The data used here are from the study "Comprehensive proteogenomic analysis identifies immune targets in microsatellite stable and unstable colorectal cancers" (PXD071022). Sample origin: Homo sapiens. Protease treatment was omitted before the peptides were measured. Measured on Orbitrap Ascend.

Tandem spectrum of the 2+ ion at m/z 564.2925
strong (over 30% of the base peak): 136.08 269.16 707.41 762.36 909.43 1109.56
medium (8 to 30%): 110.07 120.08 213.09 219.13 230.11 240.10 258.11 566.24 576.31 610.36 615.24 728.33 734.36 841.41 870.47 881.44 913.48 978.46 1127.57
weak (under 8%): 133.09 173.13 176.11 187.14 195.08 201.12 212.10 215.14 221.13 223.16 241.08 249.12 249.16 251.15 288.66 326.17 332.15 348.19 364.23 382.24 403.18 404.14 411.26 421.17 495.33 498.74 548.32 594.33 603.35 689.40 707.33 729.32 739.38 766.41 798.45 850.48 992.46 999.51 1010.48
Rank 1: QEYPDLIHI (99%)
Modifications: none
Theoretical neutral mass: 1126.5659 Da
Mass error: +4.1 ppm
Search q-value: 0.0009
Observed mass: 1126.570 Da
Ion assignments: {"y6": 707.41, "Y immonium": 136.08, "y2": 269.16, "y7": 870.47, "precursor": 1127.57, "b7-18": 841.41, "H immonium": 110.07, "b8-18": 978.46, "y5": 610.36, "b6-18": 728.33, "b2": 258.11, "b2-18": 240.10, "PDLIH internal": 576.31, "b5-18": 615.24, "a2": 230.11, "PD internal": 213.09, "b3": 421.17, "b8(2+)": 498.74, "y2-18": 251.15, "b2-17": 241.08, "PDL internal": 326.17, "y4": 495.33, "y8": 999.51, "y3": 382.24, "y3-18": 364.23, "b3-17": 404.14, "y6-18": 689.40}